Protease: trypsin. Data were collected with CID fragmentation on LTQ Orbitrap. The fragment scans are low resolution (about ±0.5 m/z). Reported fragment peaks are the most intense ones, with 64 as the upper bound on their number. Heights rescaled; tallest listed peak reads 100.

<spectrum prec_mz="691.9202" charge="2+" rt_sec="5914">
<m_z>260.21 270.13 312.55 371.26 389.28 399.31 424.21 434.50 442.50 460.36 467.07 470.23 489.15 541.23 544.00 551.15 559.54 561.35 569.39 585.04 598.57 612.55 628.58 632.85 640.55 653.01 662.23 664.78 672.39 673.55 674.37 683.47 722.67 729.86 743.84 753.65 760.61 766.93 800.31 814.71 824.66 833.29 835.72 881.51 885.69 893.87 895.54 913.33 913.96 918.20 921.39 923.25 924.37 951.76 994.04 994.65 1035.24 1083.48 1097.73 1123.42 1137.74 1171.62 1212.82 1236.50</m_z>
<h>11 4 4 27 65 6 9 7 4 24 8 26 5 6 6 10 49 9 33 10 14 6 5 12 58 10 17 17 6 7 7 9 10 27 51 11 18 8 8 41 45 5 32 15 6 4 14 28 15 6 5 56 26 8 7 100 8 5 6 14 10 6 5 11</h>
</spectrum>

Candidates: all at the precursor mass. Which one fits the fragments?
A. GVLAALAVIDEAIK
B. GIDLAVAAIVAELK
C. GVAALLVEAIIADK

Choice B, GIDLAVAAIVAELK. Matches among the b and y ions: 6 for A, 19 for B and 4 for C.

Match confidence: secure
What each peak is:
- y2+, 260.21
- y3+, 389.28
- y4+, 460.36
- y5+, 559.54
- y6+, 672.39
- y7+, 743.84
- y8+, 814.71
- y11+, 1097.73
- y12+, 1212.82
- b4+, 399.31
- b5+, 470.23
- b6+, 569.39
- b7+, 640.55
- b9+, 824.66
- b11+, 994.65
- a7+, 612.55
- a4+ or y3-H2O+, 371.26
- y9-H2O+ or a10+, 895.54